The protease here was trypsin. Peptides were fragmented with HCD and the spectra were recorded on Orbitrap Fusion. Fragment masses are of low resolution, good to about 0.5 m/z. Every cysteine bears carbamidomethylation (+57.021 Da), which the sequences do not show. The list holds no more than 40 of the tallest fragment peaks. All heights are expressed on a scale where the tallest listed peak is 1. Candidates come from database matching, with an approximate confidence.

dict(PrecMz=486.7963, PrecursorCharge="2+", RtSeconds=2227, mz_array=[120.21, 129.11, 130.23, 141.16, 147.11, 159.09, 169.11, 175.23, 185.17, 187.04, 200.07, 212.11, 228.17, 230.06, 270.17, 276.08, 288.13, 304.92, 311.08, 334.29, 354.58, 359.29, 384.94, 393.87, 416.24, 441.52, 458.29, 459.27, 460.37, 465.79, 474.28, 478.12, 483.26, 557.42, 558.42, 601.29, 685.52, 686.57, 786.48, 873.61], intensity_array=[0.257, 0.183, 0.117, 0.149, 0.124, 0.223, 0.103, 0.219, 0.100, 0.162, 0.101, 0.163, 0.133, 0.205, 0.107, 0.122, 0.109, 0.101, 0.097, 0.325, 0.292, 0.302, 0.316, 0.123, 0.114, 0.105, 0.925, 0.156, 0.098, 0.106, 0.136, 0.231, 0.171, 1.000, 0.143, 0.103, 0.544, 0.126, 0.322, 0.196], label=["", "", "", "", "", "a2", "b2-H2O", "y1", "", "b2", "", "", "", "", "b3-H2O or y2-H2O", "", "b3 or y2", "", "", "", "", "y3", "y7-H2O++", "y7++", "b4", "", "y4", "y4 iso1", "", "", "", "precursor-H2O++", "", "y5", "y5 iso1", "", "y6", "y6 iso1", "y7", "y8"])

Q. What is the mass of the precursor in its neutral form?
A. By the relation M = (m/z − 1.00728) × 2, M is 971.578 Da.

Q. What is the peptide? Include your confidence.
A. VSTQVVALR 0.99

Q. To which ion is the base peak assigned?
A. Peak m/z 557.42 -> y5: the last 5 residues (VVALR), charge 1+.